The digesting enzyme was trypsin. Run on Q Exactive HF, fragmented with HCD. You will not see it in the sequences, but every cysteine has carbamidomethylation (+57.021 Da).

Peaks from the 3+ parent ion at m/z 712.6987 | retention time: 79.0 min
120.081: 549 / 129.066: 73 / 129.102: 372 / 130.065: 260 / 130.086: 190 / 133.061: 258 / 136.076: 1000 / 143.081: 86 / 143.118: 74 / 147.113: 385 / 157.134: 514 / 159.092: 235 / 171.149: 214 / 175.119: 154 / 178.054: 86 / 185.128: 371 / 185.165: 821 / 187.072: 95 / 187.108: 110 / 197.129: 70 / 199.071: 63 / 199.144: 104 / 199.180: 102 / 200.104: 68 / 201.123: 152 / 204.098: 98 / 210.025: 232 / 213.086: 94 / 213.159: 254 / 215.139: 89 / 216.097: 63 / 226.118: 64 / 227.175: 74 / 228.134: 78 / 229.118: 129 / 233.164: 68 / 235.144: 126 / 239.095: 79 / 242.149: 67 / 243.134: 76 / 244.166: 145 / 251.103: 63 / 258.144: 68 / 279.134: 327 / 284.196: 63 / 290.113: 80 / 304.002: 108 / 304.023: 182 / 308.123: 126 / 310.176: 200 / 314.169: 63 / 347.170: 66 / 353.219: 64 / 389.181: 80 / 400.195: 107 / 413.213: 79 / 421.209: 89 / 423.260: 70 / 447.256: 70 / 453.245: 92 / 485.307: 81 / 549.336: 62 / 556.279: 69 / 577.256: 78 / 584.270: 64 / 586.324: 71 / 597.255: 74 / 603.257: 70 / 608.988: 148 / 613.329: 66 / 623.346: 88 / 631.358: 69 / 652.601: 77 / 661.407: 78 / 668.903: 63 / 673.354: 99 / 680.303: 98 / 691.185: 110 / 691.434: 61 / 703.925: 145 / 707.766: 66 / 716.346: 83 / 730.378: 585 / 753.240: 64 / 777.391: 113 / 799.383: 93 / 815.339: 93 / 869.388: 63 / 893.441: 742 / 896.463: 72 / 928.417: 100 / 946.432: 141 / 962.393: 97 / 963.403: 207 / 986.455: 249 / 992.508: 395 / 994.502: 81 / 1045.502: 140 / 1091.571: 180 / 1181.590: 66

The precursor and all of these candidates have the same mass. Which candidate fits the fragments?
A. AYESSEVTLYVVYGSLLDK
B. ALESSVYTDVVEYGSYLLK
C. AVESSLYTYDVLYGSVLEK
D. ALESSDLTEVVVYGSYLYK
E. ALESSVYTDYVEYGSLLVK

(D)

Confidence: 99%
Marked peaks:
147.11  y1
310.18  y2
423.26  y3
586.32  y4
673.35  y5
730.38  y6
893.44  y7
992.51  y8
1091.57  y9
185.13  b2
314.17  b3
603.26  b6
716.35  b7
946.43  b9
1045.50  b10
129.10  y1-H2O
130.09  y1-NH3
799.38  b8-H2O
928.42  b9-H2O
157.13  a2
290.11  int YGS-H2O
308.12  int YGS
421.21  int GSYL
136.08  imm. Y